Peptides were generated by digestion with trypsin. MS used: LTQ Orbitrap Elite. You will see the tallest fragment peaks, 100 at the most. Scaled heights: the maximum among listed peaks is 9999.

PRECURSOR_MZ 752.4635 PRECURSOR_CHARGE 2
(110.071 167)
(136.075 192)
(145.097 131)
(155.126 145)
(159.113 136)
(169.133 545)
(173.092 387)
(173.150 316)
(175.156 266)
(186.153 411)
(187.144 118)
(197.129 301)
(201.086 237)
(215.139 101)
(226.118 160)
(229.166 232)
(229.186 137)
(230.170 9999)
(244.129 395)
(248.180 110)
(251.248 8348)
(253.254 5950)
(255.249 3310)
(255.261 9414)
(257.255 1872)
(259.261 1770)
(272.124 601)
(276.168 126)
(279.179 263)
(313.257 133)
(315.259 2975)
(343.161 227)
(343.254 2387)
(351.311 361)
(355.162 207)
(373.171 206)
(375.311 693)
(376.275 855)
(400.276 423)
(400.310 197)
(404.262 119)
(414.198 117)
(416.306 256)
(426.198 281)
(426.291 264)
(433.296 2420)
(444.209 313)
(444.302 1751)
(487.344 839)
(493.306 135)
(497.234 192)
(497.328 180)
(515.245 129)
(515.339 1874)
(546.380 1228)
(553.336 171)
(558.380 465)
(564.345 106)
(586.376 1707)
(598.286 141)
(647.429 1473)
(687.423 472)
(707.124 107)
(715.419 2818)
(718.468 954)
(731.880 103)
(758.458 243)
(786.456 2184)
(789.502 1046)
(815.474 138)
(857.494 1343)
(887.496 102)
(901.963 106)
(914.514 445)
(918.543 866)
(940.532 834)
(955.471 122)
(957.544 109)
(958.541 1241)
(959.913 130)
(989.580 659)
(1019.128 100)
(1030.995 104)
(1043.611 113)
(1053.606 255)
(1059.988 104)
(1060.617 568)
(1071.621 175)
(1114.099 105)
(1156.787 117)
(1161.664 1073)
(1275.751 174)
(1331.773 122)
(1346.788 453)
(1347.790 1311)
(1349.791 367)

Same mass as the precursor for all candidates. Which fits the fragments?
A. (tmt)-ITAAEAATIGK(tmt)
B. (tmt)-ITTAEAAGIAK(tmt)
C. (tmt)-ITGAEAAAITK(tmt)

A. Matched b and y ions by option: 19 for A, 6 for B and 6 for C.

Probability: 0.99
Ion assignments: 226.118 int. TAA-H2O, 230.170 intact tag, 244.129 int. TAA, 272.124 int. AAE, 315.259 a1, 343.161 int. AAEA, 343.254 b1, 373.171 int. TAAE, 376.275 y1, 416.306 a2, 426.291 b2-H2O, 433.296 y2, 444.302 b2, 487.344 a3, 497.328 b3-H2O, 515.339 b3, 546.380 y3, 558.380 a4, 586.376 b4, 647.429 y4, 687.423 a5, 715.419 b5, 718.468 y5, 758.458 a6, 786.456 b6, 789.502 y6, 857.494 b7, 918.543 y7, 940.532 b8-H2O, 958.541 b8, 989.580 y8, 1053.606 b9-H2O, 1060.617 y9, 1071.621 b9, 1161.664 y10